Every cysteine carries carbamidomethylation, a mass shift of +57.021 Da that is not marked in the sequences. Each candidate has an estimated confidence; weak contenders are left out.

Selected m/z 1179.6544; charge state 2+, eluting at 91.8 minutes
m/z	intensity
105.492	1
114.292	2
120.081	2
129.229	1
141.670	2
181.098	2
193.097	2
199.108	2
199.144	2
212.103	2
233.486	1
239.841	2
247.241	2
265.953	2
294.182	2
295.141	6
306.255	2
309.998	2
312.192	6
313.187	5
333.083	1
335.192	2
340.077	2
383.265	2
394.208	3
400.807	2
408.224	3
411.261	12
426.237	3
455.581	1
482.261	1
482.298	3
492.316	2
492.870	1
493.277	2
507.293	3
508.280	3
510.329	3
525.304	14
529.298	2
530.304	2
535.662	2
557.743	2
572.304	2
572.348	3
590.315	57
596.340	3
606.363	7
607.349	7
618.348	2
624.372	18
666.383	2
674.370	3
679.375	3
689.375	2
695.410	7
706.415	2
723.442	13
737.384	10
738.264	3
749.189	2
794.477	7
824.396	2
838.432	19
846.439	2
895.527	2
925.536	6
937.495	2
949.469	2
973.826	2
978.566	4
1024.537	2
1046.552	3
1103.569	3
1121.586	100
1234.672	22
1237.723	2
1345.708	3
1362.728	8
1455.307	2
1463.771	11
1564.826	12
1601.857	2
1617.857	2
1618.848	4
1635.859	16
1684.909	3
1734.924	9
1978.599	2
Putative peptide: VVNPTLVATTQIPSVTFPSASTK, confident
Modified residues: none; Theoretical neutral mass: 2357.2842 Da; Mass error: +4.2 ppm; Backbone bonds with an ion: 15 of 22; Observed mass: 2357.294 Da; Order not fixed by the main ion series: P4-L6, P18-A20, S21-K23
Matched peaks:
mz,ion
120.08,immonium F
181.10,int. PT-H2O
199.11,int. PT
199.14,b2
212.10,int. NP
294.18,int. PTL-H2O
312.19,int. PTL
313.19,b3
335.19,y3
411.26,int. PTLV
426.24,int. NPTL
482.30,int. PTLVA
493.28,b5-H2O
572.30,y6-H2O
590.32,y6
606.36,b6-H2O
607.35,b6-NH3
624.37,b6
706.42,b7-NH3
723.44,b7
737.38,y7
794.48,b8
838.43,y8
895.53,b9
937.50,y9
978.57,b10-H2O
1024.54,y10
1103.57,y11-H2O
1121.59,y11
1234.67,y12
1237.72,b12
1345.71,y13-NH3
1362.73,y13
1463.77,y14
1564.83,y15
1617.86,y16-H2O
1618.85,y16-NH3
1635.86,y16
1734.92,y17

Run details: The sample was sourced from Homo sapiens. The sample: material: saliva; clinical group: healthy. These are HCD spectra.